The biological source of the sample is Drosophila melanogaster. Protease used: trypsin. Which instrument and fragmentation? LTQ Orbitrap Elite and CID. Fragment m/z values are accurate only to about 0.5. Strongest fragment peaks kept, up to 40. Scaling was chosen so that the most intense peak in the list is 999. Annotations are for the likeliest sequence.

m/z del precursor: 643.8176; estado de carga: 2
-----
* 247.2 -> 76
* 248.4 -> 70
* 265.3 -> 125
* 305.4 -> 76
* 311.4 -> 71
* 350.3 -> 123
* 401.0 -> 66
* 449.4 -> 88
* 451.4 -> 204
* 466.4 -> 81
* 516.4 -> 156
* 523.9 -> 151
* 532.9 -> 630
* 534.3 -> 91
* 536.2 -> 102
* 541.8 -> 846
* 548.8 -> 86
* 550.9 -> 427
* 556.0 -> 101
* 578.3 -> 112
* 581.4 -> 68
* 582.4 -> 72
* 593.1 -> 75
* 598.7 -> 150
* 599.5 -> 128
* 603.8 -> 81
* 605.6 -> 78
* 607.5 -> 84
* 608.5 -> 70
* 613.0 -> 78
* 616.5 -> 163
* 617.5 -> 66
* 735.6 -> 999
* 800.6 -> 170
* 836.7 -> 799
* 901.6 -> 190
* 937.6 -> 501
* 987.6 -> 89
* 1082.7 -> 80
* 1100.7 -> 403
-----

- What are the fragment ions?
  y4 466.4, y7 +TPA 735.6, y8 +T 836.7, y9 +T 937.6, y10 +Y 1100.7, y10^2 550.9, b3 +SVY 350.3, b4 +T 451.4, y4-17 449.4, y6-18 616.5, y10-18 1082.7, y10-18^2 541.8, b5-18 534.3, y6-18 13C 617.5

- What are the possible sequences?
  {"SVYTTTPASMTK": 0.99}

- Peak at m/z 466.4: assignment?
  m/z 466.4 is identified as y4, representing the last 4 residues (SMTK), charge 1+.

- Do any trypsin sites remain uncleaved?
  Zero missed sites.

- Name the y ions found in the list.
  y4, y7, y8, y9 and y10.